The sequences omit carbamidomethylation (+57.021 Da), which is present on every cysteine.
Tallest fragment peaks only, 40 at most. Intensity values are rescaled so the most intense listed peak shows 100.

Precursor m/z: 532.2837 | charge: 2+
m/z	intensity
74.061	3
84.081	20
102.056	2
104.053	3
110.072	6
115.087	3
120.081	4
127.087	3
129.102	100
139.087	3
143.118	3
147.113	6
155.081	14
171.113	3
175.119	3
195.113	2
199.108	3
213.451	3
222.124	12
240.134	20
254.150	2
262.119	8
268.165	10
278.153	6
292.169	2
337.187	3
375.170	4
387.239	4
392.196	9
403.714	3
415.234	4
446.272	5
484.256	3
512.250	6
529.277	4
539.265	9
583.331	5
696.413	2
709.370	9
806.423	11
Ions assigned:
- 147.113: y1+ +K
- 278.153: y2+ +M
- 392.196: y3+ +N
- 539.265: y4+ +F
- 709.370: y6+ +GI
- 806.423: y7+ +P
- 403.714: y7++
- 129.102: y1-H2O+
- 375.170: y3-NH3+
- 240.134: b2-H2O+
- 337.187: b3-H2O+
- 254.150: b5-H2O++
- 102.056: a1+
- 268.165: int PGI
- 415.234: int PGIF
- 529.277: int PGIFN
- 84.081: immonium K-NH3
- 104.053: immonium M
- 120.081: immonium F
Rank 1: EKPGIFNMK
Estimated confidence: confident
Modified residues: none
Formula: C48H78N12O13S
Calculated mass: 1062.5532 Da
Matched intensity: 70%
Bonds covered: 6 of 8
Source protein: Acyl-CoA-binding protein (ACB1, P31787)
Location: 43-51
Protein's organism: Saccharomyces cerevisiae
Observed mass: 1062.553 Da
Residues whose order the peaks leave open: E1-K2, G4-I5

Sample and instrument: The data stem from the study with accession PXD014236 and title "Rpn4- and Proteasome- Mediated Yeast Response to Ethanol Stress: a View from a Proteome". The sample comes from Saccharomyces cerevisiae. Sample conditions: medium: YPD. Peptides were generated by digestion with trypsin. MS/MS acquired on Q Exactive HF.